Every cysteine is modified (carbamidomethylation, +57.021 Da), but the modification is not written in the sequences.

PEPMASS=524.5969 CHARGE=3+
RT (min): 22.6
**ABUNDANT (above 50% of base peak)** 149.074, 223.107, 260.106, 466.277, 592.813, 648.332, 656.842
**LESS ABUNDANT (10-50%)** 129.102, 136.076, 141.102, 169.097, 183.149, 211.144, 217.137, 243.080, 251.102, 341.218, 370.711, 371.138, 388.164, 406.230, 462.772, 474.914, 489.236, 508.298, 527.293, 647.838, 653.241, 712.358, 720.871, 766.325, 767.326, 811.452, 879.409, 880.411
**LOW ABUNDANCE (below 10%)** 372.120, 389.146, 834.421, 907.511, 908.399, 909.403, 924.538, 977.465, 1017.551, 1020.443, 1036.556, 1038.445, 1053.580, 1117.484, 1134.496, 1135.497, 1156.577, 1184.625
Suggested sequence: MQQMELASGAPRPR
Match confidence: 99%
Other candidates: -
Elemental formula: C64H110N22O20S2
Precursor mass error: -1.2 ppm
Intensity explained: 52%
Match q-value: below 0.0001
Protein: [F-actin]-monooxygenase MICAL3 (MICAL3, Q7RTP6)
Residues: 1620-1633
Protein's organism: Homo sapiens
Observed mass: 1570.769 Da
What each peak is:
370.71 y7²⁺
811.45 y8
406.23 y8²⁺
924.54 y9
462.77 y9²⁺
1053.58 y10
527.29 y10²⁺
1184.63 y11
592.81 y11²⁺
656.84 y12²⁺
720.87 y13²⁺
260.11 b2
388.16 b3
508.30 y4-NH3
907.51 y9-NH3
1036.56 y10-NH3
647.84 y12-H2O²⁺
648.33 y12-NH3²⁺
712.36 y13-NH3²⁺
243.08 b2-NH3
371.14 b3-NH3
141.10 internal AP-CO
169.10 internal AP
389.15 internal QME

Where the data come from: Sample from Homo sapiens. Cleaved with trypsin. The method of fragmentation was HCD.